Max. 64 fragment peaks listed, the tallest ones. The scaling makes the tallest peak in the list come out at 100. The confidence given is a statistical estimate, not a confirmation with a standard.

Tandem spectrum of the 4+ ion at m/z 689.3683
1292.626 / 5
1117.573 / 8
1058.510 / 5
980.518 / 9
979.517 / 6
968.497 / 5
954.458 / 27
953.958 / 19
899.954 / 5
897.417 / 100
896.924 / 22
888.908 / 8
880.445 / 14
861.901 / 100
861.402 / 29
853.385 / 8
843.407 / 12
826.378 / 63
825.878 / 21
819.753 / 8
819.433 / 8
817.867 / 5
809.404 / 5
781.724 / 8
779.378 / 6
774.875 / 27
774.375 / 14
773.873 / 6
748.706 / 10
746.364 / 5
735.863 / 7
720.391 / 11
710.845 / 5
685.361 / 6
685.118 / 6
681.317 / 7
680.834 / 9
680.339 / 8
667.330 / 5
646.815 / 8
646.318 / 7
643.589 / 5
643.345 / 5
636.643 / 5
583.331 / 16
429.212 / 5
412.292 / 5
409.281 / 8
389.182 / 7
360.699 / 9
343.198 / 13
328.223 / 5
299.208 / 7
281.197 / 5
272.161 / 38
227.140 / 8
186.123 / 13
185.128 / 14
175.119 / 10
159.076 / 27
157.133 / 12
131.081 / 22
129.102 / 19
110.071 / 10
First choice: GKIIVKDCVLGASHDDAVNVHGTHLR (prob. 0.99)
Modified residues: none
Theoretical neutral mass: 2753.4395 Da
Bonds covered: 14 of 25
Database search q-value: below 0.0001
Protein match: Alpha-1,3-galactosidase A (glaA, B2UL12)
Residues: 352-377
Taxon: Akkermansia muciniphila
Neutral mass: 2753.444 Da
Ions assigned:
110.071 → imm. H
175.119 → y_1
186.123 → b_2
281.197 → b_3-H2O
299.208 → b_3
360.699 → y_6²⁺
412.292 → b_4
583.331 → y_5
667.330 → y_12²⁺
685.118 → precursor-NH3⁴⁺
720.391 → y_6
735.863 → y_13²⁺
748.706 → y_21³⁺
779.378 → y_14²⁺
781.724 → y_22³⁺
843.407 → y_16²⁺
899.954 → y_17²⁺
968.497 → b_19²⁺
1058.510 → y_20²⁺

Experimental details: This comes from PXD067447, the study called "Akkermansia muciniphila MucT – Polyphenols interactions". Taxon: Akkermansia muciniphila ATCC BAA-835. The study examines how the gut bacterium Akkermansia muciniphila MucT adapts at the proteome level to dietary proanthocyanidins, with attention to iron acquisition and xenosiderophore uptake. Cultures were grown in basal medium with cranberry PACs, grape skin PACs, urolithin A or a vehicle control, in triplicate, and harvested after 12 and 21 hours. Recorded for this sample: strain: MucT (ATCC BAA-835); material: cells; medium: basal medium; treatment: vehicle control; time: 21 h. The protease here was trypsin. Tandem mass spectra were obtained on Orbitrap Exploris 480 by means of HCD fragmentation.